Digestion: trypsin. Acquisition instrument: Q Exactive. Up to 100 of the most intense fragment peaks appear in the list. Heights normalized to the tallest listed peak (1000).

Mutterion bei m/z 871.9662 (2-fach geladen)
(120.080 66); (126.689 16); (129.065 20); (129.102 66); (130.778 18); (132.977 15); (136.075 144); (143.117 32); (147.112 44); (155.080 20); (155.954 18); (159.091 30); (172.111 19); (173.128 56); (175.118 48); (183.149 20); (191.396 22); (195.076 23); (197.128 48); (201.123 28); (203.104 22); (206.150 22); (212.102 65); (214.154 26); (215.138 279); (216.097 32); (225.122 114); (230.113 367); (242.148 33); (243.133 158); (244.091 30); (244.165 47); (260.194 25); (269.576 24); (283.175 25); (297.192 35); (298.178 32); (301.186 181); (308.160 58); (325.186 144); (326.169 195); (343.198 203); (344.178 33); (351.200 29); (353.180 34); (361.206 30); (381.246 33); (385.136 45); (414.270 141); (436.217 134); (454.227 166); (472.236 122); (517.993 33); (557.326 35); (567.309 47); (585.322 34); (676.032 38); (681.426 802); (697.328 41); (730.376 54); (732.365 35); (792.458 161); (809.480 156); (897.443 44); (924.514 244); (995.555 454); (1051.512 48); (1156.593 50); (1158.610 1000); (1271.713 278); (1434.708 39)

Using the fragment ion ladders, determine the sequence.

With m/z 871.9662 and charge 2+, the precursor has a neutral mass of 1741.918 Da.

Starting from water plus a proton (19.018), the y series reads from the C-terminus:
y1 147.112: +128.094 = K
y2 244.165: +97.053 = P
y3 301.186: +57.021 = G
y4 414.270: +113.084 = L/I
y? 681.426: +267.156 = residues left unassigned
y? 809.480: +128.054 = Q
y? 924.514: +115.034 = D
y? 995.555: +71.041 = A
y? 1158.610: +163.055 = Y
Step from the last y ion to MH+: 584.32 = residues left unassigned

With a proton (1.007) as the starting point, the b ladder from the N-terminus reads:
b2 243.133: +242.126 = a gap consistent with E + L/I, or K + N
b3 344.178: +101.045 = T
b4 472.236: +128.058 = Q
b5 585.322: +113.086 = L/I

What the steps support is <242.126>TQLYADQ<267.156>LGPK; they leave the rest open. Leu and Ile weigh the same, so both are written L.

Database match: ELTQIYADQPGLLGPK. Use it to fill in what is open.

The gap of 242.126 is EL, calculated 242.127.
The gap of 267.156 is PGL, calculated 267.158.
Its calculated mass is 1741.925 Da, and the precursor gives 1741.918.

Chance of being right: 99%
Peak assignments:
  129.102 y1-H2O
  136.075 imm. Y
  147.112 y1
  155.080 int. PG
  212.102 int. TQ-H2O
  214.154 int. QI-CO
  215.138 a2
  216.097 int. DQ-CO
  225.122 b2-H2O
  230.113 int. TQ
  242.148 int. QI
  243.133 b2
  244.091 int. DQ
  244.165 y2
  283.175 y3-H2O
  301.186 y3
  325.186 int. LTQ-H2O
  326.169 b3-H2O
  343.198 int. LTQ
  344.178 b3
  381.246 int. PGLL
  414.270 y4
  454.227 b4-H2O
  472.236 b4
  557.326 a5
  567.309 b5-H2O
  585.322 b5
  681.426 y7
  730.376 b6-H2O
  792.458 y8-NH3
  809.480 y8
  924.514 y9
  995.555 y10
  1158.610 y11